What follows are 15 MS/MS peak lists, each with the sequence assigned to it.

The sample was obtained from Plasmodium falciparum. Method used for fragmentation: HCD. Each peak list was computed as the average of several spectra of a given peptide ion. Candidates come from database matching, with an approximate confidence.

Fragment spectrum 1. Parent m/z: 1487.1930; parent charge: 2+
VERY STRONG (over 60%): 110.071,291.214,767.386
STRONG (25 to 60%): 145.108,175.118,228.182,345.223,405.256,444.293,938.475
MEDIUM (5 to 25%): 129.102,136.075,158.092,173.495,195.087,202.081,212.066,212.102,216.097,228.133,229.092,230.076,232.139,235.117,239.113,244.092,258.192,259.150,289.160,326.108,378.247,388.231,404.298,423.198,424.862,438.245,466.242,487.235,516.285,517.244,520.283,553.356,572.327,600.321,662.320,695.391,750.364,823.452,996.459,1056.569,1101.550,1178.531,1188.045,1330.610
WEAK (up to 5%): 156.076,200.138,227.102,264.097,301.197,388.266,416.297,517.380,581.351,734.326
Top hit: [iTRAQ4plex]-YDK[iTRAQ4plex]QDYNDLNC[Carbamidomethyl]FINDHINNNR
Assignment confidence: 99%
Runners-up: -
Bond coverage: 11 of 20
Assigned peaks:
110.071	imm(H)
136.075	imm(Y)
145.108	tag ion
158.092	y1-NH3
175.118	y1
289.160	y2
423.198	b2
516.285	internal DK[iTRAQ4plex]Q
517.244	y4
695.391	b3
750.364	y6-NH3
767.386	y6
823.452	b4
938.475	b5
996.459	y8
1101.550	b6
1330.610	b8

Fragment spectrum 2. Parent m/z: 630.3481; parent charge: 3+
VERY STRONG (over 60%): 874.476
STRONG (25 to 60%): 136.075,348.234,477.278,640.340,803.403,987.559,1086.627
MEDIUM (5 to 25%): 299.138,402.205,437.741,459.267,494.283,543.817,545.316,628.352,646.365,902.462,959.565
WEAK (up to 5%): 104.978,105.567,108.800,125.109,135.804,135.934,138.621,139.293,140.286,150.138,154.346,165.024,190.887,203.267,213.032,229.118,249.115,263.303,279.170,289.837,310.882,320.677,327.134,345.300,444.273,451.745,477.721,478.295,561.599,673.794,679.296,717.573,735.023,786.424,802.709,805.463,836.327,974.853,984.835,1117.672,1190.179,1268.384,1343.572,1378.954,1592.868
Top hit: [iTRAQ4plex]-WLTTIDIVYYEGK[iTRAQ4plex]
Assignment confidence: 99%
Runners-up: -
Bond coverage: 9 of 12
Assigned peaks:
136.075	imm(Y)
229.118	internal ID
299.138	internal YY-CO
320.677	y4^2+
327.134	internal YY
348.234	y2
402.205	y5^2+
444.273	b2
459.267	y3-H2O
477.278	y3
545.316	b3
628.352	b4-H2O
640.340	y4
646.365	b4
803.403	y5
874.476	b6
902.462	y6
959.565	a7
987.559	b7
1086.627	b8

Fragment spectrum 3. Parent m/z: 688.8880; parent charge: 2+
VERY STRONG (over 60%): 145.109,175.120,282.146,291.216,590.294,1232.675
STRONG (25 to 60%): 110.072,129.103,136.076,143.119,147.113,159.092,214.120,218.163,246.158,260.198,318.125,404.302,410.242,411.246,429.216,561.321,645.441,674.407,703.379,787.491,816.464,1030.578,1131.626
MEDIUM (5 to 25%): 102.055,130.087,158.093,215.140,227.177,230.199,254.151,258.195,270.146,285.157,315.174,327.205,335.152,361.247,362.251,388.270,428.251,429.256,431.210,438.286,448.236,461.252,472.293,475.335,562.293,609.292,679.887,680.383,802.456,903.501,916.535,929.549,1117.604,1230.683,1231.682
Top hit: [iTRAQ4plex]-TTNEILLLC[Carbamidomethyl]R
Assignment confidence: 99%
Runners-up: -
Bond coverage: 9 of 9
Assigned peaks:
102.055	imm(E)
145.109	tag ion
158.093	y1-NH3
175.120	y1
218.163	a1
246.158	b1
318.125	y2-NH3
335.152	y2
431.210	y3-NH3
448.236	y3
461.252	b3
561.321	y4
562.293	a4
590.294	b4
674.407	y5
679.887	precursor-H2O^2+
680.383	precursor-NH3^2+
703.379	b5
787.491	y6
816.464	b6
916.535	y7
929.549	b7
1030.578	y8
1131.626	y9

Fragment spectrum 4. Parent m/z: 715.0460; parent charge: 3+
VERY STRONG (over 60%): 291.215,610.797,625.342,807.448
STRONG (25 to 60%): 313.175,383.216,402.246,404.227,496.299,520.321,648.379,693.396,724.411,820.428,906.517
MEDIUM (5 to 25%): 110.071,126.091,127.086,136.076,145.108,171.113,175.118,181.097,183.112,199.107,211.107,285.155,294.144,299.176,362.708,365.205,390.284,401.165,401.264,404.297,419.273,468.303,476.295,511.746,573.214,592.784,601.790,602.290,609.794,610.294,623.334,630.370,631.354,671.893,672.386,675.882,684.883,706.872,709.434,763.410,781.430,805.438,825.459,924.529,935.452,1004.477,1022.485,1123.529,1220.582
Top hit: [iTRAQ4plex]-THIEVTVPTSNGDQTQK[iTRAQ4plex]
Assignment confidence: 99%
Runners-up: -
Bond coverage: 12 of 16
Assigned peaks:
110.071	imm(H)
145.108	tag ion
171.113	internal PT-CO
181.097	internal PT-H2O
199.107	internal PT
291.215	y1
313.175	b4^2+
362.708	b5^2+
365.205	b2-H2O
383.216	b2
401.264	y2-H2O
402.246	y2-NH3
404.227	b6-H2O^2+
419.273	y2
468.303	a3
496.299	b3
520.321	y3
601.790	y10-NH3^2+
602.290	y10-NH3^2+ 13C
625.342	b4
630.370	y4-H2O
631.354	y4-NH3
648.379	y4
724.411	b5
763.410	y5
807.448	b6-H2O
820.428	y6
825.459	b6
906.517	b7-H2O
924.529	b7
1004.477	y8-NH3

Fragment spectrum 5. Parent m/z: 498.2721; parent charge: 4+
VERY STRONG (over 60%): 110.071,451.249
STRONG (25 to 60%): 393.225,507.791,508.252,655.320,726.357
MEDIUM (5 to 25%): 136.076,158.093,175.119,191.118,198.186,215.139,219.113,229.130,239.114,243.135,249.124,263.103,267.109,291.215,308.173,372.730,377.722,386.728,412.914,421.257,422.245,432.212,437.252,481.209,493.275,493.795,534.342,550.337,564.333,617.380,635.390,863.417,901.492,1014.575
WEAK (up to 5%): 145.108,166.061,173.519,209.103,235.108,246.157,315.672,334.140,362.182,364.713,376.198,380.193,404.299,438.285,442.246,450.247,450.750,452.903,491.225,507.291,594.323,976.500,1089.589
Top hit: [iTRAQ4plex]-YILTHELIHAFDFAR
Assignment confidence: 99%
Runners-up: -
Bond coverage: 14 of 14
Assigned peaks:
110.071	imm(H)
136.076	imm(Y)
145.108	tag ion
158.093	y1-NH3
175.119	y1
191.118	internal AF-CO
209.103	internal HA
215.139	internal LT
219.113	internal AF
229.130	y2-NH3
235.108	internal FD-CO
239.114	internal TH
243.135	internal EL
246.157	y2
263.103	internal FD
267.109	internal HE
308.173	b1
334.140	internal AFD
362.182	internal HEL-H2O
376.198	y3-NH3
377.722	b5-H2O^2+
380.193	internal HEL
386.728	b5^2+
393.225	y3
421.257	b2
422.245	b9^3+
432.212	y7^2+
442.246	b6-H2O^2+
451.249	b6^2+
481.209	internal AFDF
491.225	y4-NH3
493.275	internal HELI
507.791	b7^2+
508.252	y4
534.342	b3
564.333	b8^2+
617.380	b4-H2O
635.390	b4
655.320	y5
726.357	y6
863.417	y7
901.492	b6
976.500	y8
1014.575	b7
1089.589	y9

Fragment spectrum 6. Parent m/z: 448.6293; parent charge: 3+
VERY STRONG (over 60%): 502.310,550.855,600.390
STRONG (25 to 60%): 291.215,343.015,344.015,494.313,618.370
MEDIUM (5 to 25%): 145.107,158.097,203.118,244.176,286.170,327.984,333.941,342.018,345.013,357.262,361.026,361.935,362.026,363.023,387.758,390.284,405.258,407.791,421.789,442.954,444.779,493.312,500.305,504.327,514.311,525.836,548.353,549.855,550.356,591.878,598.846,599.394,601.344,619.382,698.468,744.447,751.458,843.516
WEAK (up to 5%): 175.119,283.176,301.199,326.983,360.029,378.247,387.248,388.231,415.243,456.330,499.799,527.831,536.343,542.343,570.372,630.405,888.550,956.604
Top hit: [iTRAQ4plex]-VIVNK[iTRAQ4plex]PNK[iTRAQ4plex]
Assignment confidence: 99%
Runners-up: -
Bond coverage: 7 of 7
Assigned peaks:
145.107	tag ion
244.176	b1
291.215	y1
357.262	b2
387.248	y2-H2O
387.758	y4^2+
388.231	y2-NH3
405.258	y2
421.789	b5^2+
442.954	precursor-NH3^3+
444.779	y5^2+
456.330	b3
494.313	y6^2+
502.310	y3
542.343	y7-NH3^2+
550.855	y7^2+
570.372	b4
599.394	internal IVNK[iTRAQ4plex]
888.550	y5

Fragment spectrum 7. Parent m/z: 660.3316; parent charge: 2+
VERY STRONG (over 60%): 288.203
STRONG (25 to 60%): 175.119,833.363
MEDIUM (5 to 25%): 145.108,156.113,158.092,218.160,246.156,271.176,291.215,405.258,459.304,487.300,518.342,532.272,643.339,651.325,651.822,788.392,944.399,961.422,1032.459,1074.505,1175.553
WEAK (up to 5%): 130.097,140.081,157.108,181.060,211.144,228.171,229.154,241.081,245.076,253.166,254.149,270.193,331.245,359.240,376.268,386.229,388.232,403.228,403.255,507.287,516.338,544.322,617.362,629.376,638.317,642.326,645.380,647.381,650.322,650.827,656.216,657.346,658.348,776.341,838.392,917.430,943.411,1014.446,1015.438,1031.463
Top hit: [iTRAQ4plex]-TIQGDEEDLR
Assignment confidence: 99%
Runners-up: -
Bond coverage: 8 of 9
Assigned peaks:
145.108	tag ion
157.108	y1-H2O
158.092	y1-NH3
175.119	y1
218.160	a1
245.076	internal DE
246.156	b1
270.193	y2-H2O
271.176	y2-NH3
288.203	y2
331.245	a2
359.240	b2
403.228	y3
459.304	a3
487.300	b3
532.272	y4
544.322	b4
642.326	b5-NH3
651.325	precursor-H2O^2+
651.822	precursor-NH3^2+
776.341	y6
788.392	b6
833.363	y7
917.430	b7
943.411	y8-H2O
944.399	y8-NH3
961.422	y8
1014.446	b8-H2O
1015.438	b8-NH3
1032.459	b8
1074.505	y9

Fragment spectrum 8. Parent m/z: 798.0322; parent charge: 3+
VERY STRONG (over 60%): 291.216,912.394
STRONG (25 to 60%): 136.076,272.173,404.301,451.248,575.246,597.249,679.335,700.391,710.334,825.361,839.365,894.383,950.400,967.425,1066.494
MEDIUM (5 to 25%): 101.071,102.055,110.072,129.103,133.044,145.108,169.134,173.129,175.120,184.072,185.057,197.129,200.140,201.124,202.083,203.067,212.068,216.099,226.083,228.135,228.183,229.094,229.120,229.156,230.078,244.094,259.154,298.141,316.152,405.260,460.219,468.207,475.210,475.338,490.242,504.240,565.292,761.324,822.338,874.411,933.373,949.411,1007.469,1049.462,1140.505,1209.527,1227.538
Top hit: [iTRAQ4plex]-YC[Carbamidomethyl]EIDSIDSVVQC[Carbamidomethyl]NNC[Carbamidomethyl]K[iTRAQ4plex]
Assignment confidence: 99%
Runners-up: -
Bond coverage: 14 of 16
Assigned peaks:
101.071	imm(Q)
102.055	imm(E)
133.044	imm(C(cam))
136.076	imm(Y)
145.108	tag ion
173.129	internal SI-CO
185.057	internal DS-H2O
200.140	internal VQ-CO
201.124	internal SI
203.067	internal DS
228.135	internal VQ
229.094	internal NN
229.120	internal ID
291.216	y1
298.141	internal IDS-H2O
316.152	internal IDS
451.248	y2
468.207	b2
565.292	y3
597.249	b3
679.335	y4
710.334	b4
822.338	y5-NH3
825.361	b5
839.365	y5
894.383	b6-H2O
912.394	b6
950.400	y6-NH3
967.425	y6
1007.469	b7-H2O
1049.462	y7-NH3
1066.494	y7
1140.505	b8
1209.527	b9-H2O
1227.538	b9

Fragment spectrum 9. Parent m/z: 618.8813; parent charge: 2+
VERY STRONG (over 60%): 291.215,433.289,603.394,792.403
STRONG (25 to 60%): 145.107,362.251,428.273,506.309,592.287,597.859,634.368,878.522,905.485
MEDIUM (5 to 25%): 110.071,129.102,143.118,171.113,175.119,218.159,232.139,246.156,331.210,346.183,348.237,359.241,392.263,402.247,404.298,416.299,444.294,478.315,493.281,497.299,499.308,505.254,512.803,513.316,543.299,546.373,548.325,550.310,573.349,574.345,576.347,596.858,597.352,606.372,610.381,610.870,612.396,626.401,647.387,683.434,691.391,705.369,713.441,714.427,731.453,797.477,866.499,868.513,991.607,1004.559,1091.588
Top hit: [iTRAQ4plex]-TIFQGIAAK[iTRAQ4plex]
Assignment confidence: 99%
Runners-up: -
Bond coverage: 8 of 8
Assigned peaks:
143.118	internal GI-CO
145.107	tag ion
171.113	internal GI
218.159	a1
246.156	b1
291.215	y1
359.241	b2
362.251	y2
433.289	y3
478.315	a3
506.309	b3
546.373	y4
603.394	y5
606.372	a4
634.368	b4
691.391	b5
714.427	y6-NH3
731.453	y6
878.522	y7
991.607	y8

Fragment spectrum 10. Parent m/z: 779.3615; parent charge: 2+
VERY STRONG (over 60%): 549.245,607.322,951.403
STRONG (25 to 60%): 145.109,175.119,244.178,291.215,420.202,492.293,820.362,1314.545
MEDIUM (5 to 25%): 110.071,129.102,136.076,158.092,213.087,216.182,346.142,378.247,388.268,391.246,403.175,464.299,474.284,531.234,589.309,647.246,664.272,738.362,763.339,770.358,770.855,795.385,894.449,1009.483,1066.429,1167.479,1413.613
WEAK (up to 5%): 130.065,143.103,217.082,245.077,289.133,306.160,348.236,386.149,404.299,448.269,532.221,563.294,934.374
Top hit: [iTRAQ4plex]-VFTDMGVDENMR
Assignment confidence: 99%
Runners-up: -
Bond coverage: 11 of 11
Assigned peaks:
145.109	tag ion
158.092	y1-NH3
175.119	y1
216.182	a1
217.082	internal TD
244.178	b1
245.077	internal DE
289.133	y2-NH3
306.160	y2
391.246	b2
403.175	y3-NH3
420.202	y3
464.299	a3
474.284	b3-H2O
492.293	b3
531.234	y4-H2O
532.221	y4-NH3
549.245	y4
589.309	b4-H2O
607.322	b4
647.246	y5-NH3
664.272	y5
738.362	b5
763.339	y6
770.358	precursor-H2O^2+
770.855	precursor-NH3^2+
795.385	b6
820.362	y7
894.449	b7
934.374	y8-NH3
951.403	y8
1009.483	b8
1066.429	y9
1167.479	y10
1314.545	y11

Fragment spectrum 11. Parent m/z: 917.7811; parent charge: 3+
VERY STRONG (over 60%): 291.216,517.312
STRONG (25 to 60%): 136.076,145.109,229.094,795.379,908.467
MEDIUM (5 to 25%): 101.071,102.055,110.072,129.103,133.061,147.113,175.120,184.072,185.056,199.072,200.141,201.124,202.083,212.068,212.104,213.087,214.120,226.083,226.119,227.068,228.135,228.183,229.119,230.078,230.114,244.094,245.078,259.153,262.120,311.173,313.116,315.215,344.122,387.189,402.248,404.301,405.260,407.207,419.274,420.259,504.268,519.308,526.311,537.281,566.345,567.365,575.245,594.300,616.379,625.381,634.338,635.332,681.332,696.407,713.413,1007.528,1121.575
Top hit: [iTRAQ4plex]-TYQGSNIVNFNYTNNNM[Oxidation]VPEK[iTRAQ4plex]
Assignment confidence: 99%
Runners-up: -
Bond coverage: 11 of 20
Assigned peaks:
101.071	imm(Q)
102.055	imm(E)
136.076	imm(Y)
145.109	tag ion
291.216	y1
402.248	y2-H2O
420.259	y2
517.312	y3
537.281	b3
594.300	b4
616.379	y4
681.332	b5
795.379	b6
908.467	b7
1007.528	b8
1121.575	b9

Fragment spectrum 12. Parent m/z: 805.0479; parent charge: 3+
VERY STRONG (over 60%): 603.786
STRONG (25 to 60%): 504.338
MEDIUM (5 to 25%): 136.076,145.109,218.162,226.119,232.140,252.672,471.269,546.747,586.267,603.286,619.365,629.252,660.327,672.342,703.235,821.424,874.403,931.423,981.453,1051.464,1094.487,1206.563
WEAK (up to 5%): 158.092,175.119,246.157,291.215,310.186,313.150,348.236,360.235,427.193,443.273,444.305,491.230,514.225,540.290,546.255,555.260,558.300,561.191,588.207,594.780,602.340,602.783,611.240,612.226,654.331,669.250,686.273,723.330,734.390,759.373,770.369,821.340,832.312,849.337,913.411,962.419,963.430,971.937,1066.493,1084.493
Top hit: [iTRAQ4plex]-TPQSNSDGYIPQC[Carbamidomethyl]SDDK[iTRAQ4plex]GR
Assignment confidence: 99%
Runners-up: -
Bond coverage: 17 of 18
Assigned peaks:
136.076	imm(Y)
145.109	tag ion
158.092	y1-NH3
175.119	y1
218.162	a1
226.119	internal PQ
232.140	y2
246.157	b1
252.672	y3^2+
310.186	y4^2+
313.150	internal PQS
427.193	internal PQSN
443.273	a3
471.269	b3
491.230	y7^2+
504.338	y3
514.225	internal PQSNS
540.290	b4-H2O
546.255	y8-H2O^2+
546.747	y8-NH3^2+
555.260	y8^2+
558.300	b4
588.207	internal PQC[Carbamidomethyl]SD
594.780	y9-H2O^2+
602.340	y4-NH3
603.786	y9^2+
619.365	y4
629.252	internal PQSNSD
654.331	b5-H2O
660.327	y10^2+
672.342	b5
703.235	internal PQC[Carbamidomethyl]SDD
723.330	y18^3+
734.390	y5
759.373	b6
770.369	y12^2+
821.424	y6
874.403	b7
913.411	b8-H2O
931.423	b8
971.937	y16^2+
981.453	y7
1066.493	a9
1084.493	y18^2+
1094.487	b9
1206.563	y9

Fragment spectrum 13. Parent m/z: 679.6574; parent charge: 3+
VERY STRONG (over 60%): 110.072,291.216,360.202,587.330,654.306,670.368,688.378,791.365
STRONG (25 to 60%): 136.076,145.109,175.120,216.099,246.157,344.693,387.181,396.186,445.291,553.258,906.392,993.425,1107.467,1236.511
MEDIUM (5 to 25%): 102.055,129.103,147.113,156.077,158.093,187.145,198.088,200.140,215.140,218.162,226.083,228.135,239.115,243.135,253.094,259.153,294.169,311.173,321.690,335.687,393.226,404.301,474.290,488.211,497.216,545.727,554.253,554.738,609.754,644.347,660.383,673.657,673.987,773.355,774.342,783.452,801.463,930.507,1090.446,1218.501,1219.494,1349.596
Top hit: [iTRAQ4plex]-TNINTLENSDHTC[Carbamidomethyl]FAR
Assignment confidence: 99%
Runners-up: -
Bond coverage: 13 of 15
Assigned peaks:
102.055	imm(E)
110.072	imm(H)
145.109	tag ion
158.093	y1-NH3
175.120	y1
187.145	internal TL-CO
198.088	internal NT-H2O
200.140	internal NI-CO
215.140	internal TL
216.099	internal NT
218.162	a1
228.135	internal NI
239.115	internal HT
243.135	internal LE
246.157	b1
253.094	internal DH
360.202	b2
387.181	y6-H2O^2+
393.226	y3
396.186	y6^2+
445.291	a3
488.211	y8-H2O^2+
497.216	y8^2+
545.727	y9-NH3^2+
553.258	y4
554.253	y4 13C
587.330	b4
609.754	y10-H2O^2+
654.306	y5
660.383	a5
670.368	b5-H2O
673.657	precursor-H2O^3+
673.987	precursor-NH3^3+
688.378	b5
773.355	y6-H2O
774.342	y6-NH3
783.452	b6-H2O
791.365	y6
801.463	b6
906.392	y7
930.507	b7
993.425	y8
1090.446	y9-NH3
1107.467	y9
1218.501	y10-H2O
1219.494	y10-NH3
1236.511	y10
1349.596	y11

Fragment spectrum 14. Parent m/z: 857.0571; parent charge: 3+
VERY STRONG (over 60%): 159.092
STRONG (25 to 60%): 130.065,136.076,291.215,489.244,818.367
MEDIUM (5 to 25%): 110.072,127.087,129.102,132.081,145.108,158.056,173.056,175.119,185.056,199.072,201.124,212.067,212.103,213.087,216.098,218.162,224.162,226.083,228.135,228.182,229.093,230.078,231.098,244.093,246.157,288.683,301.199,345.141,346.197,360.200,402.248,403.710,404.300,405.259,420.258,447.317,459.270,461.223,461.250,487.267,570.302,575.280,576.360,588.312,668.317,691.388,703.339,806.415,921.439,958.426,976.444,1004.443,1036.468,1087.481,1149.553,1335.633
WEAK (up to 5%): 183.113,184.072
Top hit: [iTRAQ4plex]-TNEVDDWTEWLDDDDEK[iTRAQ4plex]R
Assignment confidence: 99%
Runners-up: -
Bond coverage: 16 of 17
Assigned peaks:
145.108	tag ion
159.092	imm(W)
175.119	y1
213.087	internal TE-H2O
216.098	internal NE-CO
218.162	a1
224.162	y2^2+
226.083	internal NE-H2O
231.098	internal TE
244.093	internal NE
246.157	b1
288.683	y3^2+
346.197	y4^2+
360.200	b2
402.248	internal EK[iTRAQ4plex]
403.710	y5^2+
447.317	y2
461.223	y6^2+
461.250	a3
489.244	b3
570.302	b4-H2O
575.280	y8^2+
576.360	y3
588.312	b4
668.317	y9^2+
691.388	y4
703.339	b5
806.415	y5
818.367	b6
921.439	y6
976.444	a7
1004.443	b7
1036.468	y7
1087.481	b8-H2O
1149.553	y8
1335.633	y9

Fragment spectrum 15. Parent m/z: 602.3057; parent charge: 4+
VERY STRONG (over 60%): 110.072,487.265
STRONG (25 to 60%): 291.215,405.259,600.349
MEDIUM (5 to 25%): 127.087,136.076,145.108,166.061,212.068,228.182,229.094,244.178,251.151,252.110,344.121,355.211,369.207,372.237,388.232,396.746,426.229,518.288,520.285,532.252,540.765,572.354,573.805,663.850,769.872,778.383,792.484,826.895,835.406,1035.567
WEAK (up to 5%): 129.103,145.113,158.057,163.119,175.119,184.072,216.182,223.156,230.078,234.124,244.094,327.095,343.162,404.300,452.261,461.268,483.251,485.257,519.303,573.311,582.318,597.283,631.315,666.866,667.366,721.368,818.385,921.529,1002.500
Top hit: [iTRAQ4plex]-VQDLHNNDYQNEK[iTRAQ4plex]DNK[iTRAQ4plex]
Assignment confidence: 99%
Runners-up: -
Bond coverage: 15 of 15
Assigned peaks:
110.072	imm(H)
136.076	imm(Y)
145.108	tag ion
216.182	a1
223.156	internal LH-CO
229.094	internal NN
230.078	internal ND
244.094	internal QD
244.178	b1
251.151	internal LH
252.110	internal HN
291.215	y1
344.121	internal NND
355.211	b2-NH3
369.207	b5^2+
372.237	b2
388.232	y2-NH3
396.746	y4^2+
405.259	y2
426.229	b6^2+
452.261	y5-H2O^2+
461.268	y5^2+
483.251	b7^2+
487.265	b3
518.288	y6^2+
520.285	y3
532.252	b8-NH3^2+
540.765	b8^2+
572.354	a4
573.311	y7-H2O^2+
573.805	y7-NH3^2+
582.318	y7^2+
600.349	b4
631.315	internal NEK[iTRAQ4plex]D
663.850	y8^2+
721.368	y9^2+
769.872	y10-NH3^2+
778.383	y10^2+
792.484	y4
826.895	y11-NH3^2+
835.406	y11^2+
921.529	y5
1035.567	y6